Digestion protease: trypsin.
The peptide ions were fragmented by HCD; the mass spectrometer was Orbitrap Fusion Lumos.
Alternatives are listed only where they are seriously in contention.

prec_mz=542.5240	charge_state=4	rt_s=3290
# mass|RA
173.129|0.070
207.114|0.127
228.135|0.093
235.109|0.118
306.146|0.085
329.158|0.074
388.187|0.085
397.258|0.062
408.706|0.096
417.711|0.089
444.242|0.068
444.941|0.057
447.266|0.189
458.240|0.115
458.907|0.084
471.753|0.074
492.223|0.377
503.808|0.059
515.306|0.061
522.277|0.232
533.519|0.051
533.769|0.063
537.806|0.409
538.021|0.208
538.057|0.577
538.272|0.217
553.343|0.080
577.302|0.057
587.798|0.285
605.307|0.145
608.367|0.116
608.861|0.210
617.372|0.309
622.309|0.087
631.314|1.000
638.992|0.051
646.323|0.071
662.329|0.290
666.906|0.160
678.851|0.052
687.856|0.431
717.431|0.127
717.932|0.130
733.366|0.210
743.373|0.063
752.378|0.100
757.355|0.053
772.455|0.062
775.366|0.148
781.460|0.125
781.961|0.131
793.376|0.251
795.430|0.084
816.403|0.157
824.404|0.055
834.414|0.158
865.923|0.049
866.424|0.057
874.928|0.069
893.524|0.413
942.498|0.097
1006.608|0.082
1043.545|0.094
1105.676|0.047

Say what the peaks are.
397.258	y3 +HLK
795.430	y6 +NFH
942.498	y7 +F
471.753	y7++
1043.545	y8 +T
522.277	y8++
587.798	y9++ +M
631.314	y10++ +S
687.856	y11++ +L
458.907	y11+++
752.378	y12++ +E
824.404	y14++ +GS
874.928	y15++ +T
235.109	b2 +YA
306.146	b3 +A
577.302	b6 +LTG
793.376	b8 +SE
622.309	y10-H2O++
678.851	y11-H2O++
743.373	y12-H2O++
865.923	y15-H2O++
646.323	b7-H2O
775.366	b8-H2O
207.114	a2
538.021	parent-H2O++++
538.272	parent-NH3++++
866.424	y15-H2O++ 13C

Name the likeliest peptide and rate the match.
YAALTGSELSMTFNFHHLK
Match probability: 0.99
Looks chimeric with: RGDYLGATVQVIPHITNAIK (4+), giving b3 329.158, b4 492.223, b5 605.307, b6 662.329, b7 733.366, b8 834.414, y8 893.524, y9 1006.608, y10 1105.676